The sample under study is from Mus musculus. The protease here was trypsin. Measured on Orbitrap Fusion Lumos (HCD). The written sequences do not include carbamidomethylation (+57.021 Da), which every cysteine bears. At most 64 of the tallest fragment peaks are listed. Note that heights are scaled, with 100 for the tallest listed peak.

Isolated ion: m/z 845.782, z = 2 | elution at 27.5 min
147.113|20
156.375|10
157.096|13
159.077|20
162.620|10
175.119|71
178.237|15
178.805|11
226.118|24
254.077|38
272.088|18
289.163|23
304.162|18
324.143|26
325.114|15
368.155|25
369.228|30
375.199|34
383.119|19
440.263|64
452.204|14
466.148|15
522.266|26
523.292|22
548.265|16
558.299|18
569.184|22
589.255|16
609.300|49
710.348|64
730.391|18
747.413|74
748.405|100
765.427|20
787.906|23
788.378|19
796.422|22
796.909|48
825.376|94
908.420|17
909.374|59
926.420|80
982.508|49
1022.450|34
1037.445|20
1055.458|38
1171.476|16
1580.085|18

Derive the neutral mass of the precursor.
1689.549 Da, found by subtracting 1.00728 from the m/z and multiplying the difference by 2.

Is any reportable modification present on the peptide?
Yes, specifically phosphorylation on S3 and phosphorylation on S4.

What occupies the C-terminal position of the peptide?
It is arginine (R).

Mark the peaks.
a2 159.077
y1 175.119
y2 304.162
y3 375.199
y4 522.266
y5 609.300
y6 710.348
y7 825.376
y8-H2O 908.420
y8 926.420
y9-H2O 1037.445
y9 1055.458

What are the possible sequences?
#1 ADS(+79.97)S(+79.97)DETDTSFAER [0.99]